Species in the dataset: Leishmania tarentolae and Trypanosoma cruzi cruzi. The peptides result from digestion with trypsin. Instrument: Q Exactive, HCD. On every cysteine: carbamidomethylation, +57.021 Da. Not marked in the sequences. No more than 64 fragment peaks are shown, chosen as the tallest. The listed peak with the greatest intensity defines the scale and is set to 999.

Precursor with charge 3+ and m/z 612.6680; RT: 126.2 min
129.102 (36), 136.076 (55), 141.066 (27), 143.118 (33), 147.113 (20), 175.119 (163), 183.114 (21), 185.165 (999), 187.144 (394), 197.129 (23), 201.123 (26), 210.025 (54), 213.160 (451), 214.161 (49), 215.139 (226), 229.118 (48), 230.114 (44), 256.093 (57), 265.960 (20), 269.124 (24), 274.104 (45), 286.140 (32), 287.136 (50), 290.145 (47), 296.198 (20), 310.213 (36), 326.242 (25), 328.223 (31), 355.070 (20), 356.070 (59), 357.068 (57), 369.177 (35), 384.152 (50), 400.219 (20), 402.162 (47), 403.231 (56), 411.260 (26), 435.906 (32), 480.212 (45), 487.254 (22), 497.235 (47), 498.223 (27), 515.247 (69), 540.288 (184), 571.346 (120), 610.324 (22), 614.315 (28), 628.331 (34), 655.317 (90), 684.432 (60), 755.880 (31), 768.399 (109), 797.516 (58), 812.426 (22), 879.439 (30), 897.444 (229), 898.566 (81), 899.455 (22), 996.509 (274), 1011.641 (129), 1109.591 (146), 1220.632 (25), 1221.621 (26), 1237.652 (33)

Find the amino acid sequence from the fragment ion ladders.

The precursor at m/z 612.6680 with charge 3+ has a neutral mass of 1834.982 Da.

For the y series, read from the C-terminus and start from water plus a proton (19.018):
y1 175.119: +156.101 = R
y2 290.145: +115.026 = D
y3 403.231: +113.086 = L/I
y4 540.288: +137.057 = H
y5 655.317: +115.029 = D
y6 768.399: +113.082 = L/I
y7 897.444: +129.045 = E
y8 996.509: +99.065 = V
y9 1109.591: +113.082 = L/I
y10 1237.652: +128.061 = Q
Remainder from the last y ion to MH+: 598.34 = an open gap

b series, N-terminal residue first, counted from a proton (1.007):
b2 213.160: +212.153 = a mass that would fit L/I + V
b3 326.242: +113.082 = L/I

Given the precursor mass, the b ion at 326.242 and the y ion at 1237.652 break bonds that are 273.10 apart: a mass that would fit C(+57.02) + L/I, or S + W

So far the sequence reads [212.153 Da]L[273.10 Da]QLVELDHLDR, with masses in place of the unread parts. L = Leu or Ile.

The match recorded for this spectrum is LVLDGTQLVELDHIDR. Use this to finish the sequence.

212.153 Da is LV, whose residues add up to 212.152.
273.10 Da is DGT, whose residues add up to 273.096.
Peptide mass: 1834.979 Da (calculated).

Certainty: secure
Marked peaks:
a2 185.165
b2 213.160
y8 996.509
y7 897.444
y4 540.288
y1 175.119
y9 1109.591
y6 768.399
y5 655.317
internal DGT-H2O 256.093
y3 403.231
internal GTQ 287.136
b2 iso1 214.161
internal LD 229.118
y2 290.145
internal DGTQ 402.162
internal DGT 274.104
internal TQ 230.114
y10 1237.652
internal LDG 286.140
y13^2 755.880
y7-H2O 879.439
internal LD-CO 201.123
y10-NH3 1220.632
b3 326.242
internal GTQ-H2O 269.124
y10-H2O^2 610.324
y14^2 812.426
internal GTQL 400.219